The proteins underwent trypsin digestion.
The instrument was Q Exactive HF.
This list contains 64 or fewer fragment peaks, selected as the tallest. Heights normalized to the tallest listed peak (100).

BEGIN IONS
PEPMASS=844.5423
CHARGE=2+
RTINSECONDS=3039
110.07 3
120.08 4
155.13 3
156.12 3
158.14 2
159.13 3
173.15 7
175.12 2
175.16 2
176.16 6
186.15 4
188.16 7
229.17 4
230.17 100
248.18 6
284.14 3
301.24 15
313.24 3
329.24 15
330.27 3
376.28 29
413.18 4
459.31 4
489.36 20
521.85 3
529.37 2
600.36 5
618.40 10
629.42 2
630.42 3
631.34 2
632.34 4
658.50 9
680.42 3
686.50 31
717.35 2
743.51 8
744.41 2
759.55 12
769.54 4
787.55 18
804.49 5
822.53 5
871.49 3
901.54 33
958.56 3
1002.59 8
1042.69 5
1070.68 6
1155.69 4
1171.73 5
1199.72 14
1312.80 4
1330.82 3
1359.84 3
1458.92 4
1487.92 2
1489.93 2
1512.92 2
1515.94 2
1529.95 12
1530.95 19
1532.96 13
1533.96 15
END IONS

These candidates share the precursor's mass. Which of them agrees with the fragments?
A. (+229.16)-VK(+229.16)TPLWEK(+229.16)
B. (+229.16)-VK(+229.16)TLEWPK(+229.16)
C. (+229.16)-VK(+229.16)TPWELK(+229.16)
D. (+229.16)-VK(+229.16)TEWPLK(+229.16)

Choice C, (+229.16)-VK(+229.16)TPWELK(+229.16). Matched b and y fragment ions: 10 for A, 9 for B, 14 for C and 12 for D.

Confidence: high, 99%
Peak annotations: 376.28: y1; 489.36: y2; 618.40: y3; 804.49: y4; 901.54: y5; 1002.59: y6; 1359.84: y7; 680.42: y7++; 329.24: b1; 686.50: b2; 787.55: b3; 1070.68: b5; 1199.72: b6; 1312.80: b7; 769.54: b3-H2O; 301.24: a1; 658.50: a2; 759.55: a3; 1171.73: a6; 284.14: internal PW; 413.18: internal PWE; 459.31: internal K(+229.16)T; 230.17: cleaved tag